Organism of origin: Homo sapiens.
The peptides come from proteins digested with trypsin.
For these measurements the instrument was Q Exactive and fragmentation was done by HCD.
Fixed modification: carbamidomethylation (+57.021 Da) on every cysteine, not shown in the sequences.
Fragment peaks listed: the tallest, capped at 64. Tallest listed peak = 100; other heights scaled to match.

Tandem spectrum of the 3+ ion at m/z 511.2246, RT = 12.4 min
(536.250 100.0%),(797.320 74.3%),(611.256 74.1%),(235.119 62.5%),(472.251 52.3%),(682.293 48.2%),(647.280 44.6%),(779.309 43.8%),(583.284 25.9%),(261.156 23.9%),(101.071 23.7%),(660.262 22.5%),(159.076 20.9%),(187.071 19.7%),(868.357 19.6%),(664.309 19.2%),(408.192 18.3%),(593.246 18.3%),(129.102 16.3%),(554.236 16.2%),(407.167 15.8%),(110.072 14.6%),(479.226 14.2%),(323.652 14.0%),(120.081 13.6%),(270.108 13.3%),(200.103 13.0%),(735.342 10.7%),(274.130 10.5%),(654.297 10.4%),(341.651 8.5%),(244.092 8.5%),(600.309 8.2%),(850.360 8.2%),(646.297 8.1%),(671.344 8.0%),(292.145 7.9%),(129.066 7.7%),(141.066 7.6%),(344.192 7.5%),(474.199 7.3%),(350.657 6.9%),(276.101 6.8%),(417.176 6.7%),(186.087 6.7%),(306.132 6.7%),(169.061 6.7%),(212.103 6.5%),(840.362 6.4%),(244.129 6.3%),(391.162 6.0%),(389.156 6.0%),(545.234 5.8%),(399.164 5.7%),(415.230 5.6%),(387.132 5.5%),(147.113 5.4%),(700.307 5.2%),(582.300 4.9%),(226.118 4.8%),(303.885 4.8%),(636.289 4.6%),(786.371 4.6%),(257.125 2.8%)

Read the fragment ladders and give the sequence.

From precursor m/z 511.2246 and charge 3+, the neutral mass comes to 1530.652 Da.

y ions read from the C-terminal end; the starting point is water plus a proton (19.018):
y1 147.113: +128.095 = K
y2 261.156: +114.043 = N
y3 408.192: +147.036 = M(+15.99)
y4 479.226: +71.034 = A
y5 536.250: +57.024 = G
y6 664.309: +128.059 = Q
y7 735.342: +71.033 = A
From the final y ion to the full peptide (MH+): 796.32 = a gap, not read here

b ladder from the N-terminus, baseline proton = 1.007:
b2 235.119: +234.112 = a gap that may be A + Y, or F + S, or H + P (this step gives no order)
b4 407.167: +172.048 = a gap that may be D + G (this step gives no order)
b5 554.236: +147.069 = F
b6 611.256: +57.020 = G
b7 682.293: +71.037 = A
b8 797.320: +115.027 = D
b9 868.357: +71.037 = A

What the steps support is <234.112><172.048>FGADAQGAM[Oxidation]NK; they leave the rest open.

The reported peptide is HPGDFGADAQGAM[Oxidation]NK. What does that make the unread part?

234.112 = HP (calculated 234.112)
172.048 = GD (calculated 172.048)
The peptide's calculated mass is 1530.652 Da.

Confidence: confident
Fragment annotation: 101.07 is imm Q, 110.07 is imm H, 120.08 is imm F, 129.07 is GA internal, 129.10 is y1-18, 147.11 is y1, 159.08 is AD-28 internal, 186.09 is QG internal, 187.07 is AD internal, 200.10 is AQ internal, 235.12 is b2, 244.09 is GAD internal, 244.13 is y2-17, 257.13 is AQG internal, 261.16 is y2, 270.11 is PGD internal, 274.13 is b3-18, 276.10 is GAM[Oxidation] internal, 306.13 is b6(2+), 341.65 is b7(2+), 344.19 is y3-64, 389.16 is b4-18, 391.16 is y3-17, 399.16 is b8(2+), 407.17 is b4, 408.19 is y3, 415.23 is y4-64, 417.18 is y8-17(2+), 472.25 is y5-64, 474.20 is PGDFG internal, 479.23 is y4, 536.25 is y5, 545.23 is PGDFGA internal, 554.24 is b5, 593.25 is b6-18, 600.31 is y6-64, 611.26 is b6, 647.28 is y6-17, 654.30 is a7, 664.31 is y6, 671.34 is y7-64, 682.29 is b7, 735.34 is y7, 779.31 is b8-18, 786.37 is y8-64, 797.32 is b8, 840.36 is a9, 868.36 is b9